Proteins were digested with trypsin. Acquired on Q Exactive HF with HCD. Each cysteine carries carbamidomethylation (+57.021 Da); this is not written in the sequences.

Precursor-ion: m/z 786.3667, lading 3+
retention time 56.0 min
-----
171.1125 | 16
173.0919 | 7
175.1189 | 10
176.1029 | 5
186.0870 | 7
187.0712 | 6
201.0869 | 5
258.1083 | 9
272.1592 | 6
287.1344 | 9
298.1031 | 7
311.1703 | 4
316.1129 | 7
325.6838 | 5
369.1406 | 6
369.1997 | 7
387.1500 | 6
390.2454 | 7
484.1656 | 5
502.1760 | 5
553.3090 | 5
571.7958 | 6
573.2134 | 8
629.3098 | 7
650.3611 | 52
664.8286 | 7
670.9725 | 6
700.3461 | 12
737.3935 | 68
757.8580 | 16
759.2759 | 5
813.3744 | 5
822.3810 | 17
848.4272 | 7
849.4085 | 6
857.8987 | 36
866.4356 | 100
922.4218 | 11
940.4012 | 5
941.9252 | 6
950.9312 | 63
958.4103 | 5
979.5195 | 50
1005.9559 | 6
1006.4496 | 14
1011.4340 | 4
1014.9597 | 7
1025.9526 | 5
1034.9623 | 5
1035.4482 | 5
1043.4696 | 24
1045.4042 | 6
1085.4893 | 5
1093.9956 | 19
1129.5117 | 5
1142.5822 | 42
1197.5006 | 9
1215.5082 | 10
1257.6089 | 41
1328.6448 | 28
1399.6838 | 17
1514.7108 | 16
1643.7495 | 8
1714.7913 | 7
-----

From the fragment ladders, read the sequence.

Given a precursor m/z of 786.3667 and a charge of 3+, the neutral mass equals 2356.078 Da.

y series read C-terminus first; origin at water plus a proton (19.018):
y1 175.1189: +156.1011 = R
y3 390.2454: +215.1265 = a gap, perhaps K + S
y4 553.3090: +163.0636 = Y
y5 650.3611: +97.0521 = P
y6 737.3935: +87.0324 = S
y7 866.4356: +129.0421 = E
y8 979.5195: +113.0839 = L/I
y9 1142.5822: +163.0627 = Y
y10 1257.6089: +115.0267 = D
y11 1328.6448: +71.0359 = A
y12 1399.6838: +71.0390 = A
y13 1514.7108: +115.0270 = D
y14 1643.7495: +129.0387 = E
y15 1714.7913: +71.0418 = A
Taking the last y ion from MH+ leaves 642.29 = an unresolved gap

b ions in order from the N-terminus, measured from a proton (1.007):
b2 171.1125: +170.1052 = a gap, perhaps A + V, or G + L/I
b3 272.1592: +101.0467 = T
b? 958.4103: +686.2511 = an unresolved gap
b? 1215.5082: +257.0979 = a gap, perhaps A + W, or C(+57.02) + P, or E + Q

From b 272.1592, y 1714.7913 and the neutral mass: 371.14 = an unresolved gap

Partial sequence: [gap 170.1052]T[gap 371.14]AEDAADYLESPY[gap 215.1265]R. L is written for L/I.

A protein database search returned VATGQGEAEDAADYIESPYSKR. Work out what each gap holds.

170.1052: VA, 170.106 by calculation
371.14: GQGE, 371.144 by calculation
215.1265: SK, 215.127 by calculation
Peptide mass: 2356.082 Da (calculated).

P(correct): 99%
Matched peaks:
175.1189: y1
390.2454: y3
553.3090: y4
650.3611: y5
325.6838: y5++
737.3935: y6
369.1997: y6++
866.4356: y7
979.5195: y8
1142.5822: y9
571.7958: y9++
1257.6089: y10
629.3098: y10++
1328.6448: y11
664.8286: y11++
1399.6838: y12
700.3461: y12++
1514.7108: y13
757.8580: y13++
1643.7495: y14
822.3810: y14++
1714.7913: y15
857.8987: y15++
922.4218: y16++
950.9312: y17++
1014.9597: y18++
1043.4696: y19++
1093.9956: y20++
1129.5117: y21++
171.1125: b2
272.1592: b3
958.4103: b10
1215.5082: b13
848.4272: y7-H2O
849.4085: y7-NH3
813.3744: y14-H2O++
941.9252: y17-H2O++
1005.9559: y18-H2O++
1006.4496: y18-NH3++
1034.9623: y19-NH3++
1085.4893: y20-NH3++
311.1703: b4-H2O
940.4012: b10-H2O
1011.4340: b11-H2O
1197.5006: b13-H2O
173.0919: AT internal
186.0870: GQ internal
187.0712: GE internal
201.0869: EA internal
258.1083: GEA internal
287.1344: TGQ internal
298.1031: AED-H2O internal
316.1129: AED internal
387.1500: GEAE internal